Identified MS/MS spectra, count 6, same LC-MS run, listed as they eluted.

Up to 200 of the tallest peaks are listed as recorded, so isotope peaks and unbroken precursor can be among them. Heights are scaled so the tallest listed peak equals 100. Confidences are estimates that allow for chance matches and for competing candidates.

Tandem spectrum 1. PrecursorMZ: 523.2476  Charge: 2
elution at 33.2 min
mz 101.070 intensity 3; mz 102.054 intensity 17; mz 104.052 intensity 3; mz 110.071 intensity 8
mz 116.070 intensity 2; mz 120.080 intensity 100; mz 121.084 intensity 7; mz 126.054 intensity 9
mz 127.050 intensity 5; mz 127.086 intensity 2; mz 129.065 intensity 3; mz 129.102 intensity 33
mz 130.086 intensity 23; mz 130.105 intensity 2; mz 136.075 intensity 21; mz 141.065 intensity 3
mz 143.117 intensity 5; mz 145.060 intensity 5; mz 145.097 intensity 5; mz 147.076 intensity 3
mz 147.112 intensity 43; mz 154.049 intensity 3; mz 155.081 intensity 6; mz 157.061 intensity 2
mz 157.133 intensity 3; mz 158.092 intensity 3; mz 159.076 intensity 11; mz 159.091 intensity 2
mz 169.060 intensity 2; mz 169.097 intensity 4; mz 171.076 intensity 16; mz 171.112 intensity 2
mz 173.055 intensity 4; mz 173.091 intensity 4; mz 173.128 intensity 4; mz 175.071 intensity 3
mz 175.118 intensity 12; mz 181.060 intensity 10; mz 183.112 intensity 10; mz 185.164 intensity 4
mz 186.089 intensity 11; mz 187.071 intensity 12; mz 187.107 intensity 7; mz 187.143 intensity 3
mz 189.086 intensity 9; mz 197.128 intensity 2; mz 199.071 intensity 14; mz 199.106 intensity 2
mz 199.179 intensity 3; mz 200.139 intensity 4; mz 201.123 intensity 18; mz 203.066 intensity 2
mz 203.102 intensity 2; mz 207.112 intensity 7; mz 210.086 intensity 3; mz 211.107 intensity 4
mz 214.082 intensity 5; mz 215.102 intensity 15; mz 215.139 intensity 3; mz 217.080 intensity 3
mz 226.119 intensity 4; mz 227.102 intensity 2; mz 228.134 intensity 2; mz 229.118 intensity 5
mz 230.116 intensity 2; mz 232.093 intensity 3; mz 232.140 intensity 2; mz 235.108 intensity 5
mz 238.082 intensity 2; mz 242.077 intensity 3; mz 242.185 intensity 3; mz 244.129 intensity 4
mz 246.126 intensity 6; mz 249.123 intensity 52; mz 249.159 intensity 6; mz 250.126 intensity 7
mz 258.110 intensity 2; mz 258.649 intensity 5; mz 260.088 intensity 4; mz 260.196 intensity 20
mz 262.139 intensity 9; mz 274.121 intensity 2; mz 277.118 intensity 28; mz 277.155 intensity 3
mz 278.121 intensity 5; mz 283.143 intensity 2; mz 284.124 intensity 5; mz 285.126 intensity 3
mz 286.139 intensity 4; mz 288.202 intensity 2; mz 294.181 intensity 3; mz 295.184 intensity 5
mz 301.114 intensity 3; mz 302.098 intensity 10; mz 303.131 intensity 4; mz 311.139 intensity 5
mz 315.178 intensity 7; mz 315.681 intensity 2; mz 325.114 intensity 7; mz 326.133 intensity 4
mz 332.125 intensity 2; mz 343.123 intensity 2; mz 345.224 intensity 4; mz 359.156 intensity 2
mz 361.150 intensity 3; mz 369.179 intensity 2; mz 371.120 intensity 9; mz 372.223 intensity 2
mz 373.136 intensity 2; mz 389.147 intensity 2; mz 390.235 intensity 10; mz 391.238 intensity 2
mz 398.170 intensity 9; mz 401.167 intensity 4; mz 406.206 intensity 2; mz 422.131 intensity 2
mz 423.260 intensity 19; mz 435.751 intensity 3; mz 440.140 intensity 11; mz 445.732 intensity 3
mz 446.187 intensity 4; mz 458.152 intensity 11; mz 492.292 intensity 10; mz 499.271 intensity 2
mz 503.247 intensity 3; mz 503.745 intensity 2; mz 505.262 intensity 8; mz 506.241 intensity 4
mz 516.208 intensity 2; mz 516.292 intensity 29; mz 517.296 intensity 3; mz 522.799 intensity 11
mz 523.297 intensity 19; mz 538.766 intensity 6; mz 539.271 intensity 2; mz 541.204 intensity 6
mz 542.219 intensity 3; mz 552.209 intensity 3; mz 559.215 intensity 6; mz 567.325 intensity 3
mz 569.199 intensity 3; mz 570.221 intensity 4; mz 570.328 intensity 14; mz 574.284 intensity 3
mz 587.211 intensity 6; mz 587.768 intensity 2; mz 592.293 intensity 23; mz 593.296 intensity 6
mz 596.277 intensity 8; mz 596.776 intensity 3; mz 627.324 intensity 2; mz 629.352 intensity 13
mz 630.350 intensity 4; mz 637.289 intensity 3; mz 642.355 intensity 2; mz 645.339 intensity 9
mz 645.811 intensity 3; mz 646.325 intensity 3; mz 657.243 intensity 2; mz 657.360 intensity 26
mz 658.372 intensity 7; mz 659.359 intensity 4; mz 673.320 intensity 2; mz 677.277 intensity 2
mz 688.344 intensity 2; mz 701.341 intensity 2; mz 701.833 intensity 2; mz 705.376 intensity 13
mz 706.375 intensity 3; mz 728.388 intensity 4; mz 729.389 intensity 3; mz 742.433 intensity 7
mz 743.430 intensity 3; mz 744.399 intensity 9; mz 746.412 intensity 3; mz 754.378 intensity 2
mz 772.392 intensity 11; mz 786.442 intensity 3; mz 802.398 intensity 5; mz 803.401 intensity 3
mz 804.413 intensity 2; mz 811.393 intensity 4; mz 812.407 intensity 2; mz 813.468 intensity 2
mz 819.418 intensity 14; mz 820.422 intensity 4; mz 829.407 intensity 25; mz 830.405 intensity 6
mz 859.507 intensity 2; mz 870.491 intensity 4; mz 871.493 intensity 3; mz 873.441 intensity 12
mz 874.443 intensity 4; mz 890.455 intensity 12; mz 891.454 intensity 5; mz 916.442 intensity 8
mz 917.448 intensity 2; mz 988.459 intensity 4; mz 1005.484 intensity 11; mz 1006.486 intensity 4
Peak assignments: 147.11 y1 | 260.20 y2 | 423.26 y3 | 570.33 y4 | 657.36 y5 | 772.39 y6 | 829.41 y7 | 916.44 y8 | 217.08 b2 | 129.10 y1-H2O | 130.09 y1-NH3 | 242.19 y2-H2O | 277.16 y4-NH3^2+ | 754.38 y6-H2O | 811.39 y7-H2O | 406.21 y7-H2O^2+ | 199.07 b2-H2O | 371.12 b4-H2O | 458.15 b5-H2O | 102.05 a1 | 189.09 a2 | 242.08 internal-SGD-H2O | 260.09 internal-SGD | 398.17 internal-SFY | 120.08 F immonium | 136.08 Y immonium | 121.08 F immonium iso1 | 130.11 y1-H2O iso1 | 830.41 y7 iso1 | 917.45 y8 iso1
ID: ESGDSFYIK
Confidence in the match: confident
Matched intensity: 33%
Backbone bonds with an ion: 8 of 8
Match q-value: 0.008

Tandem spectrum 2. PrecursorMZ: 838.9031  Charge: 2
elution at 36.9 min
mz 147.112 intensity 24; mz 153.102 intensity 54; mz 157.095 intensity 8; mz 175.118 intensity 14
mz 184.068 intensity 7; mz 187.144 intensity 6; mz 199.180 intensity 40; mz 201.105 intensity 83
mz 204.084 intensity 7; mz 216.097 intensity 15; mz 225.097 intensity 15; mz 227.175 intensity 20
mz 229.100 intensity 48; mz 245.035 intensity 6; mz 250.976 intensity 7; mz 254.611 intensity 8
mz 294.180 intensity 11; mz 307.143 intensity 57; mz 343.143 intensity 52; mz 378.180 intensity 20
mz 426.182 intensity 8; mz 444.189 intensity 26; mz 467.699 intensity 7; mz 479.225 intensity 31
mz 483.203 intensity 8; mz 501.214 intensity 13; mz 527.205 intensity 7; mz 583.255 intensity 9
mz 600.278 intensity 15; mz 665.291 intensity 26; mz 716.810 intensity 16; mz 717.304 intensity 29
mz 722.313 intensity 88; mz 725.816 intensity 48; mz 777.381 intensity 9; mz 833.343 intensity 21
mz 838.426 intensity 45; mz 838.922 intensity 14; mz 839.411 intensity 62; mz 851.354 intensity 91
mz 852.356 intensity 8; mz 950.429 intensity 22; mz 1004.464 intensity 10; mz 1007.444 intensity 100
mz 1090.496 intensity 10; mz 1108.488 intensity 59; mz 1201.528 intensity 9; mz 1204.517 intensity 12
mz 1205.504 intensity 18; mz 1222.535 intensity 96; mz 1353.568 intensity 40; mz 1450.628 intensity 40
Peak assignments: 147.11 y1 | 307.14 y2 | 378.18 y3 | 479.23 y4 | 665.29 y6 | 722.31 y7 | 851.35 y8 | 426.18 y8^2+ | 950.43 y9 | 1007.44 y10 | 1108.49 y11 | 1222.54 y12 | 1353.57 y13 | 1450.63 y14 | 725.82 y14^2+ | 227.18 b2 | 833.34 y8-H2O | 1204.52 y12-H2O | 1205.50 y12-NH3 | 716.81 y14-H2O^2+ | 717.30 y14-NH3^2+ | 199.18 a2 | 157.10 internal-GV | 201.11 internal-PM-CO | 216.10 internal-NT | 229.10 internal-PM | 343.14 internal-PMN | 444.19 internal-PMNT | 501.21 internal-PMNTG | 600.28 internal-PMNTGV | 852.36 y8 iso1
ID: LLPMNTGVEGGETAC[+57.0215]K
Confidence in the match: confident
Matched intensity: 78%
Backbone bonds with an ion: 13 of 15
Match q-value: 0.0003

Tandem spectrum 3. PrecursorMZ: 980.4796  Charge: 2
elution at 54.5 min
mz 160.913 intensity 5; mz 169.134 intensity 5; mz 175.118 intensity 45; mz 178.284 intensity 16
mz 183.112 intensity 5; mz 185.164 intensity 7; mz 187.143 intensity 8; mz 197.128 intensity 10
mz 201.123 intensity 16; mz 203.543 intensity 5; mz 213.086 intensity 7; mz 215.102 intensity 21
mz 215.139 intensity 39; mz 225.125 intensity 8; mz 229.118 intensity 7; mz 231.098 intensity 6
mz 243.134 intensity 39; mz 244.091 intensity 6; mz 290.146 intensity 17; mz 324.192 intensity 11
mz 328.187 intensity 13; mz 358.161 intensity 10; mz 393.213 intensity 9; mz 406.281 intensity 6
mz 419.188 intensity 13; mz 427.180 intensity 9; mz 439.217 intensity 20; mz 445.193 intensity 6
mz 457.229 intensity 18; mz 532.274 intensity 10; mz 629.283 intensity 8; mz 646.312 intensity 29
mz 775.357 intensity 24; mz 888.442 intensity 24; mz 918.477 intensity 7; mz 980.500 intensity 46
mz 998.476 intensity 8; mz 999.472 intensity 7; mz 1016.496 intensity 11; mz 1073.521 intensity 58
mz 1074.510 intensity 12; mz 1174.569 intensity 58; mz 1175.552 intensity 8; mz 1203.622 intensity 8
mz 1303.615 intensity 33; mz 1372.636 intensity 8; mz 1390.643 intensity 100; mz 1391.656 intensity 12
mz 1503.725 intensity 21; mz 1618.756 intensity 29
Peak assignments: 175.12 y1 | 290.15 y2 | 419.19 y3 | 532.27 y4 | 646.31 y5 | 775.36 y6 | 888.44 y7 | 1016.50 y8 | 1073.52 y9 | 1174.57 y10 | 1303.62 y11 | 1390.64 y12 | 1503.73 y13 | 1618.76 y14 | 243.13 b2 | 457.23 b4 | 629.28 y5-NH3 | 1372.64 y12-H2O | 225.13 b2-H2O | 324.19 b3-H2O | 439.22 b4-H2O | 215.14 a2 | 183.11 internal-LS-H2O | 201.12 internal-LS | 213.09 internal-ET-H2O | 215.10 internal-VD | 229.12 internal-DL | 231.10 internal-ET | 244.09 internal-EN | 328.19 internal-LVD | 358.16 internal-LED | 445.19 internal-DLSE | 1391.66 y12 iso1
ID: ELVDLSETGQLENLEDR
Confidence in the match: confident
Matched intensity: 81%
Backbone bonds with an ion: 15 of 16
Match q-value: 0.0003

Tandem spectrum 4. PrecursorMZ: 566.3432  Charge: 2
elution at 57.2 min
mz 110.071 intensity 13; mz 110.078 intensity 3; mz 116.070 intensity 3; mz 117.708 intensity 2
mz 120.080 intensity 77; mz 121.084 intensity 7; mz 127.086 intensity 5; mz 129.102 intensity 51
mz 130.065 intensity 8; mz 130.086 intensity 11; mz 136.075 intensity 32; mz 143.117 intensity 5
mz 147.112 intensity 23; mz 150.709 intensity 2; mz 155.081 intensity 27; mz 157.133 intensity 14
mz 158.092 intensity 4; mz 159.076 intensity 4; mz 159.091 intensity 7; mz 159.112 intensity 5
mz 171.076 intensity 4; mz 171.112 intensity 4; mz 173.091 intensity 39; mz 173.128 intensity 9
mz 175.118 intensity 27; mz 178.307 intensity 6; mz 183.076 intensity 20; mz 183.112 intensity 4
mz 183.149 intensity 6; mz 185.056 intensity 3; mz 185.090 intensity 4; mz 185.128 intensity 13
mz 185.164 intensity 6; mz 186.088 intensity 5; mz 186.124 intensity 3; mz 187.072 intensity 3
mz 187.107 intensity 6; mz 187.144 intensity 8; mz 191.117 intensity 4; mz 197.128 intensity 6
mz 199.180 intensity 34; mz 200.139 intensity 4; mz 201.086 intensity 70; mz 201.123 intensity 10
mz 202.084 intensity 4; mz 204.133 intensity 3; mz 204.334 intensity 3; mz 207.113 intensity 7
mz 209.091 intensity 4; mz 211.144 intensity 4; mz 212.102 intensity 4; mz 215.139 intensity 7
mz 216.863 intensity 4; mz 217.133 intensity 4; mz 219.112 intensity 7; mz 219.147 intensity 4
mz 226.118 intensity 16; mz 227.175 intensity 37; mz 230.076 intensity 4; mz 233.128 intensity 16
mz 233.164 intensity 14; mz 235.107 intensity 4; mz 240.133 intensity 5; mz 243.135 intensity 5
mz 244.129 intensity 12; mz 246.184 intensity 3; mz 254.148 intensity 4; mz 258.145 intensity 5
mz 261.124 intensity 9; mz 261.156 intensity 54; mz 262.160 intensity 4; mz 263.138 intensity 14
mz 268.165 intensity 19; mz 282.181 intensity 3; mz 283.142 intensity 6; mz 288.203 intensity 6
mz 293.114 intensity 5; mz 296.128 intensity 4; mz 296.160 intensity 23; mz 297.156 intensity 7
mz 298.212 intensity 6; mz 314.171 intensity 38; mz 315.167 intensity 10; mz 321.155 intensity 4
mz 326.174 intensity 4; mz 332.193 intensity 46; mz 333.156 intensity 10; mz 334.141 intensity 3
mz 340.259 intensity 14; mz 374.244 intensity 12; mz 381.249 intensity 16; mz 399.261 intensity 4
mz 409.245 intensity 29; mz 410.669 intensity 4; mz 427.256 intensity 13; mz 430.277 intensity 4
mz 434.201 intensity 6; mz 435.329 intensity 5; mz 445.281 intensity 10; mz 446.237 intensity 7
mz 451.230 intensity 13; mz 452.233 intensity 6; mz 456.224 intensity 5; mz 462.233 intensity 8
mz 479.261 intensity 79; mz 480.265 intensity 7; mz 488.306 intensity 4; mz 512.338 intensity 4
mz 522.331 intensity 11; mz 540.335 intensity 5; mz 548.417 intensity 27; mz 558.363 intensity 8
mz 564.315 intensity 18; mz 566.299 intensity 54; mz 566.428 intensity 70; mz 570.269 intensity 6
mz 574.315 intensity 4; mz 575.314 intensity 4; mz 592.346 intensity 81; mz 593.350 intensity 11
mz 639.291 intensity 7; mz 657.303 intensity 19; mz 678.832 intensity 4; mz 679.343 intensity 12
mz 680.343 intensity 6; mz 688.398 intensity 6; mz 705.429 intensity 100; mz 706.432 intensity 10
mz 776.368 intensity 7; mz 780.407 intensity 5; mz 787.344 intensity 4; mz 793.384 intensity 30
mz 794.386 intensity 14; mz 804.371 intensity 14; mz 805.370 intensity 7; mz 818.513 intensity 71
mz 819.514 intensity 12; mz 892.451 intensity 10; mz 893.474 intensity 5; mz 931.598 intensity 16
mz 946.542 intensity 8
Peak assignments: 147.11 y1 | 261.16 y2 | 332.19 y3 | 479.26 y4 | 592.35 y5 | 705.43 y6 | 818.51 y7 | 931.60 y8 | 201.09 b2 | 314.17 b3 | 427.26 b4 | 540.34 b5 | 129.10 y1-H2O | 130.09 y1-NH3 | 244.13 y2-NH3 | 315.17 y3-NH3 | 462.23 y4-NH3 | 688.40 y6-NH3 | 183.08 b2-H2O | 296.16 b3-H2O | 409.25 b4-H2O | 522.33 b5-H2O | 173.09 a2 | 399.26 a4 | 157.13 internal-AI-CO | 158.09 internal-AN-CO | 185.13 internal-AI | 186.09 internal-AN | 191.12 internal-FA-CO | 199.18 internal-II-CO | 219.11 internal-FA | 227.18 internal-II | 298.21 internal-AII | 333.16 internal-FAN | 340.26 internal-IIL | 374.24 internal-LIF | 445.28 internal-LIFA | 446.24 internal-IFAN | 120.08 F immonium | 121.08 F immonium iso1 | 262.16 y2 iso1 | 480.27 y4 iso1 | 593.35 y5 iso1 | 706.43 y6 iso1 | 819.51 y7 iso1
ID: EAIILIFANK
Confidence in the match: confident
Matched intensity: 57%
Backbone bonds with an ion: 8 of 9
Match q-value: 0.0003

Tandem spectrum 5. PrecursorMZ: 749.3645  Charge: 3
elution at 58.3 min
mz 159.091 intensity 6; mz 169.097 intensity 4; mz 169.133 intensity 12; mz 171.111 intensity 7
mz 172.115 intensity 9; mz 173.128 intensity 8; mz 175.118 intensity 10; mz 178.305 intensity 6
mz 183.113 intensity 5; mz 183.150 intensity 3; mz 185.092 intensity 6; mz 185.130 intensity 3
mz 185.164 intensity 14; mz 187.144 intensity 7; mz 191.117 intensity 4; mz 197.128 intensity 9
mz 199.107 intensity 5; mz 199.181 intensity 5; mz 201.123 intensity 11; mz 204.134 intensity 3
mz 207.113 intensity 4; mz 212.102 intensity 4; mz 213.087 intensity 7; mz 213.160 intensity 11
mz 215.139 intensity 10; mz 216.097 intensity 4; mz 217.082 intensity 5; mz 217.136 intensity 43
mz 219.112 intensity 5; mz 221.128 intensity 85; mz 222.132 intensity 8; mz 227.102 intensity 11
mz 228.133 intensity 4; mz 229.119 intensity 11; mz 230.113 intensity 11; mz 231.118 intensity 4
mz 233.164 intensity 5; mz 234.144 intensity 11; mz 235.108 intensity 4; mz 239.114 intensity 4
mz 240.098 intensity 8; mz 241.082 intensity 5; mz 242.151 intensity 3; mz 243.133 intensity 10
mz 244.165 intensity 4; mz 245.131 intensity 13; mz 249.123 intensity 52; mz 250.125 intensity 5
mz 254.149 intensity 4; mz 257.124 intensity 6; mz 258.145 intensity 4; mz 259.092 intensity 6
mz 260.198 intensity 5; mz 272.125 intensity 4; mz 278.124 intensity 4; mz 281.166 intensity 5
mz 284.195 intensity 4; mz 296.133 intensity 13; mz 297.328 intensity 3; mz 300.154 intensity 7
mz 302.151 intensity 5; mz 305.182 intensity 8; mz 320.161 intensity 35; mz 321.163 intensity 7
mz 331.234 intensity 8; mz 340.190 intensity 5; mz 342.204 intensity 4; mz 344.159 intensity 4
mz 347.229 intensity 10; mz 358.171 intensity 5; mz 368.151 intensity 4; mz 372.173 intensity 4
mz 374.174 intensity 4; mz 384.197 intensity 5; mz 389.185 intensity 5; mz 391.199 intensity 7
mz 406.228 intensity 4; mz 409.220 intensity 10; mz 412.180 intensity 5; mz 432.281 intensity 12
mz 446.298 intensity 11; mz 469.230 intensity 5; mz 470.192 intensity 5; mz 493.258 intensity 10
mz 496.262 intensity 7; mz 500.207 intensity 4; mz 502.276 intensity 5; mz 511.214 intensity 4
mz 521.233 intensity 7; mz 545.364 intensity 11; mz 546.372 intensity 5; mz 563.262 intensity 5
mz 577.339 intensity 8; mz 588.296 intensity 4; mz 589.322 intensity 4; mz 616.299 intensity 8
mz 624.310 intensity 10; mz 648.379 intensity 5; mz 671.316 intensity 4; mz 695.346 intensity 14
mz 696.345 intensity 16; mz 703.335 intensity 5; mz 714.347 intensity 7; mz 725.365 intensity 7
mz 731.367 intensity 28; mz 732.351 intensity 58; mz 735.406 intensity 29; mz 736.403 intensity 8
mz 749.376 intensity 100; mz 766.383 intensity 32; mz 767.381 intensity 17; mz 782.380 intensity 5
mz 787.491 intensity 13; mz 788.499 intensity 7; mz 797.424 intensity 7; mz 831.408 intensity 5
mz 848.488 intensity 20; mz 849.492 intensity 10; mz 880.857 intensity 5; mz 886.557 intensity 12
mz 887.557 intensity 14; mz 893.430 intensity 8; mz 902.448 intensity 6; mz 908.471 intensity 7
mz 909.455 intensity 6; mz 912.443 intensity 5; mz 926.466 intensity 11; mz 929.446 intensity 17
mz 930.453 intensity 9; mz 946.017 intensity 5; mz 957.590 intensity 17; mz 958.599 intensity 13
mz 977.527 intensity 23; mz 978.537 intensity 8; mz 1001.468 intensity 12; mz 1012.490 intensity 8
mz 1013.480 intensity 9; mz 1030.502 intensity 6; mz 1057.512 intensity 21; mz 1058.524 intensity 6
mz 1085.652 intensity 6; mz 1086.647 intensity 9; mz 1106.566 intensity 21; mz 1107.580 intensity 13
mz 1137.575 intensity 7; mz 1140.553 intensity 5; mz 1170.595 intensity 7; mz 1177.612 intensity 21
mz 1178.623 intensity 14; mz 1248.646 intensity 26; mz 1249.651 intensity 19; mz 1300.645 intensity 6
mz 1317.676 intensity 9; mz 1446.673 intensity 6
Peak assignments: 305.18 y3 | 589.32 y6 | 797.42 y8 | 926.47 y9 | 1057.51 y10 | 1170.60 y11 | 1317.68 y12 | 893.43 y16^2+ | 1001.47 y18^2+ | 245.13 b2 | 374.17 b3 | 201.12 y2-NH3 | 908.47 y9-H2O | 909.46 y9-NH3 | 1300.65 y12-NH3 | 782.38 b7-H2O | 217.14 a2 | 1058.52 y10 iso1
ID: MLESPELEFIMEAHNGLSAK
Confidence in the match: probable
Matched intensity: 12%
Backbone bonds with an ion: 10 of 19
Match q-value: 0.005
Another precursor seems to contribute: TGHLSQAAYTQQAVEILTALK, 3+, precursor 748.41. Ions: 260.20 y2 | 296.13 b3 | 331.23 y3 | 409.22 b4 | 432.28 y4 | 545.36 y5 | 624.31 b6 | 695.35 b7 | 766.38 b8 | 787.49 y7 | 886.56 y8 | 929.45 b9 | 957.59 y9 | 1085.65 y10

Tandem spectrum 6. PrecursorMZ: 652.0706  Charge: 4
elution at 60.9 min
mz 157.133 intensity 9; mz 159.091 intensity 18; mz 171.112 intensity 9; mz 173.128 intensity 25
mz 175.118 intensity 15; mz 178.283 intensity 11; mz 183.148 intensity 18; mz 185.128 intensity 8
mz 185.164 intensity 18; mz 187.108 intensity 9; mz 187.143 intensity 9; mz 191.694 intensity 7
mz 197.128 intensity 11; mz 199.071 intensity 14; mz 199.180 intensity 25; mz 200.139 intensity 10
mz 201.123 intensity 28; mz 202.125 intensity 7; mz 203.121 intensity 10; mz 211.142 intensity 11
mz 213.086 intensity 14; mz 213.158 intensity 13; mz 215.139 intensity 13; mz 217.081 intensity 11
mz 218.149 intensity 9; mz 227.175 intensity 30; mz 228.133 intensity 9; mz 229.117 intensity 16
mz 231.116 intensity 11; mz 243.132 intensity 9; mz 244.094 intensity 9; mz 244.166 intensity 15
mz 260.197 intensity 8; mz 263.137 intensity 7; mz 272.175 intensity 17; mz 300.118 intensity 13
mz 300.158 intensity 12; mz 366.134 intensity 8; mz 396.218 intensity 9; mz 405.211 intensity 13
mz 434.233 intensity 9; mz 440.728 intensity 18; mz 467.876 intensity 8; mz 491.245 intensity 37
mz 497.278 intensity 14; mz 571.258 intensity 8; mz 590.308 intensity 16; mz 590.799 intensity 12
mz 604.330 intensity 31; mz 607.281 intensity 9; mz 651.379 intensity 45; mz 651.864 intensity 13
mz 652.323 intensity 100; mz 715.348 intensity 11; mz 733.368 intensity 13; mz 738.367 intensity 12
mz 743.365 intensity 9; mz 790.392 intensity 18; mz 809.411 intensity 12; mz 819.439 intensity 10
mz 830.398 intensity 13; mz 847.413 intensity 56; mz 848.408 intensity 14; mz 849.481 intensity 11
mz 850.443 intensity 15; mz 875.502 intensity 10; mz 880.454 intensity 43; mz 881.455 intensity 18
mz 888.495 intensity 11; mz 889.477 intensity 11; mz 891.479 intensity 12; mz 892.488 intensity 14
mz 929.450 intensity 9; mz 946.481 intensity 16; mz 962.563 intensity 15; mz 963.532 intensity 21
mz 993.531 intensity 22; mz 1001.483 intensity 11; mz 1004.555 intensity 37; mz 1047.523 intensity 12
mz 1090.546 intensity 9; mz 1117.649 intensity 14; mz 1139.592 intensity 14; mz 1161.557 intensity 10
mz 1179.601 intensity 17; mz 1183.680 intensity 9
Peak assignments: 218.15 y2 | 434.23 y4 | 491.25 y5 | 604.33 y6 | 733.37 y7 | 847.41 y8 | 946.48 y9 | 1047.52 y10 | 738.37 b6 | 809.41 b7 | 405.21 b7^2+ | 880.45 b8 | 440.73 b8^2+ | 993.53 b9 | 497.28 b9^2+ | 1179.60 b11 | 590.31 b11^2+ | 715.35 b13^2+ | 830.40 b15^2+ | 1001.48 b18^2+ | 200.14 y2-H2O | 201.12 y2-NH3 | 929.45 y9-NH3 | 1161.56 y22-H2O^2+ | 202.13 y2-NH3 iso1 | 881.46 b8 iso1
ID: KHETLEAAIADYSETVNELGDTAK
Confidence in the match: confident
Matched intensity: 34%
Backbone bonds with an ion: 14 of 23
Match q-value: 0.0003

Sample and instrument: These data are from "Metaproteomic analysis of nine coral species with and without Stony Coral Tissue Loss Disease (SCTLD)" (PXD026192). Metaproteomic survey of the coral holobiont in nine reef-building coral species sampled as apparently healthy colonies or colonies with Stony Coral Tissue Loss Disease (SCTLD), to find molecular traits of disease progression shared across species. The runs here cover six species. Sample conditions: organism: Dichocoenia stokesii; material: coral nubbin (tissue with skeleton). The digest was prepared with trypsin. Acquired on Orbitrap Fusion Lumos.